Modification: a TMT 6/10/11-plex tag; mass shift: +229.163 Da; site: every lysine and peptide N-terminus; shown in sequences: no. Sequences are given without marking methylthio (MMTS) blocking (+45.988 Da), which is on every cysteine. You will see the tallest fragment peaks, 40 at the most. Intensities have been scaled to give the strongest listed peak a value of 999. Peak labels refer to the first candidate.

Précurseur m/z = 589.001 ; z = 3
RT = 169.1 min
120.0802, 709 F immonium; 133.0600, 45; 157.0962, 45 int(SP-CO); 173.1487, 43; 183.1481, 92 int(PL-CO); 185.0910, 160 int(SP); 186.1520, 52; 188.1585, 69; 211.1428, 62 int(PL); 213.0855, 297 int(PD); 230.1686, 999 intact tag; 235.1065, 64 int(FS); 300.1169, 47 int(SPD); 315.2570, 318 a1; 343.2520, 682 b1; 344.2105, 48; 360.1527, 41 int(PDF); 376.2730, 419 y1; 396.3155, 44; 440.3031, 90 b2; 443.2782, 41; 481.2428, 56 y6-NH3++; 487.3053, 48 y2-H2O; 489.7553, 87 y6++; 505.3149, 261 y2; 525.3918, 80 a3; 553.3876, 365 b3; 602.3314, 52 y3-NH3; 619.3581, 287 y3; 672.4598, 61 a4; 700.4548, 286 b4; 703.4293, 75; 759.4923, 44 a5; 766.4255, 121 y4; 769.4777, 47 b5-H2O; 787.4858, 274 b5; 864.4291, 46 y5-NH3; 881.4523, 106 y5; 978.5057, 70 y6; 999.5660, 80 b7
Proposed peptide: IPLFSPDFNEK (prob. 0.99)
PTMs: only the fixed ones; Theoretical neutral mass: 1763.9864 Da; Share of listed intensity explained: 94%; Neutral mass: 1763.981 Da

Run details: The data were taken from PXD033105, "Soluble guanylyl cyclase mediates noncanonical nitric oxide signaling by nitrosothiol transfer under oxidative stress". The study covers Mus musculus and Rattus norvegicus. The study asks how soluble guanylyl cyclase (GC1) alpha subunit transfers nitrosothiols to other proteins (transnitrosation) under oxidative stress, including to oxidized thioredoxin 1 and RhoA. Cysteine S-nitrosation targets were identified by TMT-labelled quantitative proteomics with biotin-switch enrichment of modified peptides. Protein digestion was performed with trypsin. The experiment used Q Exactive HF as its mass spectrometer.